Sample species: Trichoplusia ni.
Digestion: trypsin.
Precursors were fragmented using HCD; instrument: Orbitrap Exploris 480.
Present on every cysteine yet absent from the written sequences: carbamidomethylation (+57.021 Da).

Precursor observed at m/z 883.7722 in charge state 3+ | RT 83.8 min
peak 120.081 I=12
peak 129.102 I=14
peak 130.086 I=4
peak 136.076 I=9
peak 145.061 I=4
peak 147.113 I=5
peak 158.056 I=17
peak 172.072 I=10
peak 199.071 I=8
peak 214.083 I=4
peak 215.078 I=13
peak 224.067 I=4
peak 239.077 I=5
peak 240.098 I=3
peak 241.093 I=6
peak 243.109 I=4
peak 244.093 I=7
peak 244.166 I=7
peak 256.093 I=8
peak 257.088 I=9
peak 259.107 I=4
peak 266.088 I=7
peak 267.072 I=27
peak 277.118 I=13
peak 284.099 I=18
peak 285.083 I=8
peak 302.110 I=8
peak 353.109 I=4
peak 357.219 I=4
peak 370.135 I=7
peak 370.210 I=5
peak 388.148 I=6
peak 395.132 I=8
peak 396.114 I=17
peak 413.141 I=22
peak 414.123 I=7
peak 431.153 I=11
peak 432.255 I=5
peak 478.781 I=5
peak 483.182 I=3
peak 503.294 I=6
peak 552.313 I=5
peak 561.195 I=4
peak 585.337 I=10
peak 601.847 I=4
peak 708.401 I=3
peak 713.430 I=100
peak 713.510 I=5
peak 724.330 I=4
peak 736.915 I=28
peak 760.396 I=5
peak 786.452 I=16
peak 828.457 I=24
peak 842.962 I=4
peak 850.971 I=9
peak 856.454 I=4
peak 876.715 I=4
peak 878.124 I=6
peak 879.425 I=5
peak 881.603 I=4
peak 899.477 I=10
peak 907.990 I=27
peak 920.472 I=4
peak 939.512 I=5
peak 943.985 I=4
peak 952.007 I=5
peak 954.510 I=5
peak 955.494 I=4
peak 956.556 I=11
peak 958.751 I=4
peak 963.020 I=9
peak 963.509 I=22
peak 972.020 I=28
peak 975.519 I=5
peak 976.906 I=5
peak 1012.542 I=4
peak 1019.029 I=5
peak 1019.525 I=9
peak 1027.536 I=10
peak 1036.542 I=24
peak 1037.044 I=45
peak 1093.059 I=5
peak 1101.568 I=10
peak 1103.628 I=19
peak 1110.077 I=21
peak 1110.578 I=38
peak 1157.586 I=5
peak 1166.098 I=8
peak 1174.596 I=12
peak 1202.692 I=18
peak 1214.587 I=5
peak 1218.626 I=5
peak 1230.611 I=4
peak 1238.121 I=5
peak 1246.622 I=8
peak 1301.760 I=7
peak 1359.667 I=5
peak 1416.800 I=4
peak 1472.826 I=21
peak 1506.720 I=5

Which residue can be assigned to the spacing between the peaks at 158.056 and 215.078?
A gap of 57.022 fits glycine (G), residue mass 57.021.

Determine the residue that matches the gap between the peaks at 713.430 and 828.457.
Gap: 115.027 | Match: aspartate (D) | Residue mass: 115.027

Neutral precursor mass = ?
It is 2648.295 Da, since (m/z − 1.00728) × 3 gives that value.

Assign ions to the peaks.
y1: 147.113
y3: 432.255
y4: 503.294
y6: 713.430
y6^2+: 357.219
y7: 828.457
y8: 956.556
y8^2+: 478.781
y9: 1103.628
y9^2+: 552.313
y10: 1202.692
y10^2+: 601.847
y11: 1301.760
y12^2+: 708.401
y13: 1472.826
y13^2+: 736.915
y14^2+: 786.452
y15^2+: 850.971
y16^2+: 907.990
y17^2+: 972.020
y18^2+: 1036.542
y19^2+: 1110.077
y20^2+: 1174.596
y22^2+: 1246.622
b1: 158.056
b2: 215.078
b3: 302.110
b4: 431.153
y1-H2O: 129.102
y1-NH3: 130.086
y16-NH3^2+: 899.477
y17-H2O^2+: 963.020
y17-NH3^2+: 963.509
y18-H2O^2+: 1027.536
y19-NH3^2+: 1101.568
y22-NH3^2+: 1238.121
b3-H2O: 284.099
b3-NH3: 285.083
b4-H2O: 413.141
b4-NH3: 414.123
b5-NH3: 561.195
internal GS: 145.061
internal GN: 172.072
internal QN: 243.109
internal NE: 244.093
internal EF-H2O: 259.107
internal EF: 277.118
internal VGNV: 370.210
Imm-F: 120.081
y18^2+ isotope: 1037.044
y19^2+ isotope: 1110.578

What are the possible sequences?
[+43.0058]-NGSEFEQNEVGNVVFKDPIAREK [probable]

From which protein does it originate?
Kinesin-like protein KIF20B isoform X1 (LOC113499871, A0A7E5W7P1), residues 813 to 835.